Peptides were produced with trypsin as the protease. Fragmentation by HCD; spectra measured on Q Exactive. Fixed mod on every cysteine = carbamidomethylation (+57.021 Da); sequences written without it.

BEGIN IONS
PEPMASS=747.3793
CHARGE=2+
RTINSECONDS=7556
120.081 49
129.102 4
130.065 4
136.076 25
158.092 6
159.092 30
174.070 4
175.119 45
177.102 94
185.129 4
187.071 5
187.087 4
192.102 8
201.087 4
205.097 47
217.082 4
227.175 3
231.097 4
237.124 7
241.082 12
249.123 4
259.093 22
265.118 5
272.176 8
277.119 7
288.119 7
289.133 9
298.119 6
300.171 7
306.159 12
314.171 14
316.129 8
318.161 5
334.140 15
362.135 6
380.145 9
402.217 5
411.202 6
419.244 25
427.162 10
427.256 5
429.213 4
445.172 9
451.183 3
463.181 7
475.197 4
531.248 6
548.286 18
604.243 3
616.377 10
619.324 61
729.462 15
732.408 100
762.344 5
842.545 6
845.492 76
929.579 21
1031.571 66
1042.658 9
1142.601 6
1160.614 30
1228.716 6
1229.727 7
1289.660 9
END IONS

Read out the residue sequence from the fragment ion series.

The 2+ precursor ion, m/z 747.3793, has neutral mass 1492.744 Da.

y ladder as read from the C-terminus, with water plus a proton (19.018) as the base:
y1 175.119: +156.101 = R
y2 306.159: +131.040 = M
y3 419.244: +113.085 = L/I
y4 548.286: +129.042 = E
y5 619.324: +71.038 = A
y6 732.408: +113.084 = L/I
y7 845.492: +113.084 = L/I
y8 1031.571: +186.079 = W
y9 1160.614: +129.043 = E
y10 1289.660: +129.046 = E
MH+ - last y ion: 204.09 = possibly F + G

The b-ion series, read from the N-terminus, with a start of 1.007 (one proton):
b2 205.097: +204.090 = possibly F + G
b3 334.140: +129.043 = E
b4 463.181: +129.041 = E
b6 762.344: +299.163 = possibly L/I + W

Reading, N- to C-terminus: [204.090 Da]EEWLLAELMR (unresolved stretches are given as masses). Any L could be I.

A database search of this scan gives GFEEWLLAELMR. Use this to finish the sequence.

GF weighs 204.090, for the gap of 204.090.
Its calculated mass is 1492.738 Da, and the precursor gives 1492.744.

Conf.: near certain, 99%
What each peak is: F immonium = 120.081, y1-17 = 158.092, W immonium = 159.092, y1 = 175.119, a2 = 177.102, int. LA = 185.129, b2-18 = 187.087, int. AE = 201.087, b2 = 205.097, int. LL = 227.175, int. EE-28 = 231.097, int. EE-18 = 241.082, int. FE-28 = 249.123, int. EE = 259.093, int. WL-28 = 272.176, int. FE = 277.119, y2-17 = 289.133, int. WL = 300.171, y2 = 306.159, int. LAE = 314.171, b3-18 = 316.129, b3 = 334.140, y3-17 = 402.217, int. EWL-18 = 411.202, y3 = 419.244, int. LLAE = 427.256, int. EWL = 429.213, b4-18 = 445.172, b4 = 463.181, y4 = 548.286, y5 = 619.324, y6 = 732.408, b6 = 762.344, y7 = 845.492, y8 = 1031.571, y9-18 = 1142.601, y9 = 1160.614, y10 = 1289.660